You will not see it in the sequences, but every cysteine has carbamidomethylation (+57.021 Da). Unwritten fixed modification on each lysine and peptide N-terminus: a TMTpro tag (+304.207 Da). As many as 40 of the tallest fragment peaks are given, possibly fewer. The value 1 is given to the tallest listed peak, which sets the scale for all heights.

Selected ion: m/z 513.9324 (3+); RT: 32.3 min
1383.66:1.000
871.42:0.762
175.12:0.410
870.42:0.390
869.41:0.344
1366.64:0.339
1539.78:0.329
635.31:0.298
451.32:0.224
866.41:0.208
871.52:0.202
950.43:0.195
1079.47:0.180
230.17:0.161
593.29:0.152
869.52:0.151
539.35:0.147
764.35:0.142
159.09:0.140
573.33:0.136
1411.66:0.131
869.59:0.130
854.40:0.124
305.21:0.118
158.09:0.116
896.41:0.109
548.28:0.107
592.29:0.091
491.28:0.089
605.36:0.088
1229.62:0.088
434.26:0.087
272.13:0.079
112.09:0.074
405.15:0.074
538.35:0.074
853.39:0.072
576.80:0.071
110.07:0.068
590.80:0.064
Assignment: REWESSTANR [99%]
Modified residues: only the fixed ones | Molecular formula: C58[13C]7H103N19[15N]2O22 | Monoisotopic mass: 1538.7762 Da | Share of listed intensity explained: 31% | Protein: RNA exonuclease 4 (Rexo4, Q6PAQ4) | Protein's organism: Mus musculus
Peaks accounted for: [(175.12, "y1 +R"), (548.28, "y5"), (635.31, "y6 +S"), (764.35, "y7 +E"), (950.43, "y8 +W"), (1079.47, "y9 +E"), (590.80, "b7 2+"), (158.09, "y1-NH3"), (272.13, "y2-NH3"), (573.33, "b2-NH3"), (1539.78, "prec"), (112.09, "Imm-R-NH3"), (159.09, "Imm-W"), (305.21, "cleaved tag")]

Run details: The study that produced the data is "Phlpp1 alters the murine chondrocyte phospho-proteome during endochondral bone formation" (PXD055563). The origin of the sample is Mus musculus. Recorded for this sample: material: chondrocytes; extract: total protein (unenriched); fraction: 06. The peptides result from digestion with trypsin. Analysis was carried out on Orbitrap Fusion Lumos.